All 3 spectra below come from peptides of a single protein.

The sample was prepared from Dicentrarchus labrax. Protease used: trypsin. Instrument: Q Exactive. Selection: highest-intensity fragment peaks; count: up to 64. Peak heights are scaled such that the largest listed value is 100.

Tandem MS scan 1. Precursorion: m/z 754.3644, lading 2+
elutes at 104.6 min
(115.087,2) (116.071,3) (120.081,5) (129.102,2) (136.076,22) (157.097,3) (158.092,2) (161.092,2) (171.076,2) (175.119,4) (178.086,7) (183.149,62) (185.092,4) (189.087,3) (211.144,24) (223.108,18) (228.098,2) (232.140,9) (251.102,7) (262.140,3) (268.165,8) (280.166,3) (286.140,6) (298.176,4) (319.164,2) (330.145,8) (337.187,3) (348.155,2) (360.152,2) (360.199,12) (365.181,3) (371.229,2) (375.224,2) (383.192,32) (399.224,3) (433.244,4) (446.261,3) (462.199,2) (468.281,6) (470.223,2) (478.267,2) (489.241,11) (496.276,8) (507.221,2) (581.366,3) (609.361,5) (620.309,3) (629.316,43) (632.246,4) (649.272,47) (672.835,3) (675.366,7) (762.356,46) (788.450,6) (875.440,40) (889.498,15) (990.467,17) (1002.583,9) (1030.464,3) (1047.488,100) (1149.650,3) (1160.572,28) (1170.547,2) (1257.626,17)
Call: YSPLGDLLC(+57.02)EQGR (confidence 99%)
Fragment ions: y1 at 175.119 | y2 at 232.140 | y3 at 360.199 | y4 at 489.241 | y5 at 649.272 | y6 at 762.356 | y7 at 875.440 | y8 at 990.467 | y9 at 1047.488 | y10 at 1160.572 | y11 at 1257.626 | y11++ at 629.316 | y12++ at 672.835 | b2 at 251.102 | b3 at 348.155 | y1-NH3 at 158.092 | y5-NH3 at 632.246 | y9-NH3 at 1030.464 | y11-H2O++ at 620.309 | b3-H2O at 330.145 | a2 at 223.108 | int(SP-CO) at 157.097 | int(PL-CO) at 183.149 | int(SP) at 185.092 | int(PL) at 211.144 | int(PLG) at 268.165 | int(SPL-H2O) at 280.166 | int(LGD) at 286.140 | int(SPL) at 298.176 | int(PLGD) at 383.192 | int(LGDL) at 399.224 | int(PLGDL) at 496.276 | int(PLGDLL) at 609.361 | immonium Y at 136.076

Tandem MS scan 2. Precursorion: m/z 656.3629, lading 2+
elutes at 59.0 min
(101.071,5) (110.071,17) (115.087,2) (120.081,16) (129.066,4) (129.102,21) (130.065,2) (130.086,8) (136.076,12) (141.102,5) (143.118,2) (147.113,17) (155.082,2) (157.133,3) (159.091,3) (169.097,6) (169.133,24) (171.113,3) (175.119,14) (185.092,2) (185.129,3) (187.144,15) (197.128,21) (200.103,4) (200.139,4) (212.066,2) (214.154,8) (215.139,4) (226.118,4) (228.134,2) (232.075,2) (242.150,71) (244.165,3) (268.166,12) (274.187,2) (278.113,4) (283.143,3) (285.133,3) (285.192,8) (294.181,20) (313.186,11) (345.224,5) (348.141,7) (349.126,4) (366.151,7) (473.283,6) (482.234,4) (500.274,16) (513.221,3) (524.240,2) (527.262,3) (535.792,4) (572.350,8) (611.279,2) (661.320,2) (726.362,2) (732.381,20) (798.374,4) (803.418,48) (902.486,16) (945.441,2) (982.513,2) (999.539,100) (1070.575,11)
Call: GAIAPVAC(+57.02)VQAVR (confidence 99%)
Fragment ions: y1 at 175.119 | y2 at 274.187 | y3 at 345.224 | y4 at 473.283 | y5 at 572.350 | y6 at 732.381 | y7 at 803.418 | y8 at 902.486 | y9 at 999.539 | y9++ at 500.274 | y10 at 1070.575 | y10++ at 535.792 | b2 at 129.066 | b3 at 242.150 | b4 at 313.186 | y9-NH3 at 982.513 | a2 at 101.071 | a3 at 214.154 | a4 at 285.192 | int(AP-CO) at 141.102 | int(VA-CO) at 143.118 | int(AI-CO) at 157.133 | int(AP) at 169.097 | int(PV-CO) at 169.133 | int(VA) at 171.113 | int(AI) at 185.129 | int(PV) at 197.128 | int(QA) at 200.103 | int(VQ-CO) at 200.139 | int(VQ) at 228.134 | int(AC(+57.02)) at 232.075 | int(APV) at 268.166 | int(PVAC(+57.02)V) at 527.262

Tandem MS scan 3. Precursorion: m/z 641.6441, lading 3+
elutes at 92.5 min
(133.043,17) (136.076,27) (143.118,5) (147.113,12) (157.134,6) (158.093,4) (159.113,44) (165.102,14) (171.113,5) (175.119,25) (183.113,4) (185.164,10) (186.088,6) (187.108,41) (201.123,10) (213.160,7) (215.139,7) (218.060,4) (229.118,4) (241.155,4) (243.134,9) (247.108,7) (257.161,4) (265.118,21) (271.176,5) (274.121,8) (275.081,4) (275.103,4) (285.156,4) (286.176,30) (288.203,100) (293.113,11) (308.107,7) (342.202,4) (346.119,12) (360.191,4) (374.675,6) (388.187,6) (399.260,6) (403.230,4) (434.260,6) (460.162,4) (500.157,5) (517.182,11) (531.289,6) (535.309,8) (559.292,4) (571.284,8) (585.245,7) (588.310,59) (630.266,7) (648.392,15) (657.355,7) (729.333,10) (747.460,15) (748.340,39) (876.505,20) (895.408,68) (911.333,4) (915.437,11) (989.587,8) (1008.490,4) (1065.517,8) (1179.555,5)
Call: SVVIC(+57.02)GQNGIFC(+57.02)GGADIR (confidence 99%)
Fragment ions: y1 at 175.119 | y2 at 288.203 | y3 at 403.230 | y5 at 531.289 | y6 at 588.310 | y7 at 748.340 | y7++ at 374.675 | y8 at 895.408 | y9 at 1008.490 | y10 at 1065.517 | y11 at 1179.555 | b2 at 187.108 | b3 at 286.176 | b4 at 399.260 | b5 at 559.292 | b9 at 915.437 | y1-NH3 at 158.093 | y2-NH3 at 271.176 | y6-NH3 at 571.284 | a2 at 159.113 | int(GI-CO) at 143.118 | int(GI) at 171.113 | int(VI-CO) at 185.164 | int(GQ) at 186.088 | int(DI-CO) at 201.123 | int(VI) at 213.160 | int(C(+57.02)G) at 218.060 | int(DI) at 229.118 | int(IC(+57.02)) at 274.121 | int(C(+57.02)GG) at 275.081 | int(NGI) at 285.156 | int(FC(+57.02)) at 308.107 | int(C(+57.02)GQ) at 346.119 | int(C(+57.02)GQN) at 460.162 | immonium C(cam) at 133.043

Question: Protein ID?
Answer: Peroxisomal bifunctional enzyme (ehhadh, A0A8C4NT06).

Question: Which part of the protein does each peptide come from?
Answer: SVVICGQNGIFCGGADIR (47-64), GAIAPVACVQAVR (225-237), YSPLGDLLCEQGR (554-566).

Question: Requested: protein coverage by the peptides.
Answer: 6% (44 of 719 residues).